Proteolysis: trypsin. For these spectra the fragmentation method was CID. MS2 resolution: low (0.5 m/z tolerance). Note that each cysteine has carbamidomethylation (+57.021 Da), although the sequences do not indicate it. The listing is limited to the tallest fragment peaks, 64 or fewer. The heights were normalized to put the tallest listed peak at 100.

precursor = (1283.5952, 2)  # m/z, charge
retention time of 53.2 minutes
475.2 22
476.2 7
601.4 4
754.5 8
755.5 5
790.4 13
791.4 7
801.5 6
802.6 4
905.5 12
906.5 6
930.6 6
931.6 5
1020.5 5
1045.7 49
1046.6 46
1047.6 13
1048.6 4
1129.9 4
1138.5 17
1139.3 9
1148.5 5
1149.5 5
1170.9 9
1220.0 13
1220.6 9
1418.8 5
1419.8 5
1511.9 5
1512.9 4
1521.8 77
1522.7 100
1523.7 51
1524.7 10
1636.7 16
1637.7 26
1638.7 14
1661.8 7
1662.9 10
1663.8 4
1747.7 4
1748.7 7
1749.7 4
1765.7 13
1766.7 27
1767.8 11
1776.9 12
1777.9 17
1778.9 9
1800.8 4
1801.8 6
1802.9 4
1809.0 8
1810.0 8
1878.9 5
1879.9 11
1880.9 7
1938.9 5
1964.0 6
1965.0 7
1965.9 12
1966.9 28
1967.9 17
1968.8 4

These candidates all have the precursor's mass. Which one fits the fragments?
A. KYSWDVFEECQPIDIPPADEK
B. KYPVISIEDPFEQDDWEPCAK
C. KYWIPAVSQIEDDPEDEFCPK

B; KYPVISIEDPFEQDDWEPCAK.

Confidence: firm
Peaks accounted for: 1521.8: y12, 1045.7: b9, 475.2: y4, 1636.7: y13, 790.4: y6, 1765.7: y14, 1220.0: y20++, 1965.9: y16, 905.5: y7, 1776.9: b15, 1661.8: b14, 1748.7: y14-NH3, 476.2: y4 isotope, 791.4: y6 isotope, 906.5: y7 isotope, 930.6: b8, 801.5: b7, 1878.9: y15, 1148.5: y9, 1020.5: y8, 1418.8: b12, 1419.8: b12 isotope, 601.4: b5, 1747.7: y14-H2O, 1749.7: y14-NH3 isotope